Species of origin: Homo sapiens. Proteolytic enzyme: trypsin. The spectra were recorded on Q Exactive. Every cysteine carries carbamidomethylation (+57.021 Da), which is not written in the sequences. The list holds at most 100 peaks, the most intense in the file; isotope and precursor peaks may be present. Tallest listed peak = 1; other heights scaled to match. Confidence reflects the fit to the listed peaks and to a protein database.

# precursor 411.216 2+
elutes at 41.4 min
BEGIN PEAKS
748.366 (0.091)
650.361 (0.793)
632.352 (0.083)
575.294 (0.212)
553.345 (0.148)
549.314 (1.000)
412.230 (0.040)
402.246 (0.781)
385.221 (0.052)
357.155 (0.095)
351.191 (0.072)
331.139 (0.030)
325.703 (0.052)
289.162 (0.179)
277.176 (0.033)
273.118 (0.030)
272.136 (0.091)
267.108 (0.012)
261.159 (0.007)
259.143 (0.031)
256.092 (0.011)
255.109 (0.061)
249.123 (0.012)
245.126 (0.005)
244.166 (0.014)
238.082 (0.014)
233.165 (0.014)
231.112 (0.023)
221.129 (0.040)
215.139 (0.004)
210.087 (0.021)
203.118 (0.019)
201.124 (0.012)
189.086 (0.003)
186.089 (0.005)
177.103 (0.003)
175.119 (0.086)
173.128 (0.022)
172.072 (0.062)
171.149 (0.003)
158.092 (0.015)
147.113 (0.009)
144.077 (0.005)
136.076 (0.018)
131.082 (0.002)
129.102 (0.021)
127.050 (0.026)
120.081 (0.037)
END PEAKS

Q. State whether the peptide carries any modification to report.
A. No modifications to list.

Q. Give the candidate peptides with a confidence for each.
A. GNTFLNR (confidence 99%)

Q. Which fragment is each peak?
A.
120.081	immonium F
144.077	a2
158.092	y1-NH3
172.072	b2
175.119	y1
221.129	internal TF-CO
231.112	internal TF-H2O
233.165	internal FL-CO
245.126	a3
249.123	internal TF
255.109	b3-H2O
256.092	b3-NH3
261.159	internal FL
272.136	y2-NH3
273.118	b3
289.162	y2
385.221	y3-NH3
402.246	y3
549.314	y4
632.352	y5-H2O
650.361	y5

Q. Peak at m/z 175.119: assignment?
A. Peak m/z 175.119 -> y1: the last residue (R), charge 1+.

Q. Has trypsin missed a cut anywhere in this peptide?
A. Zero.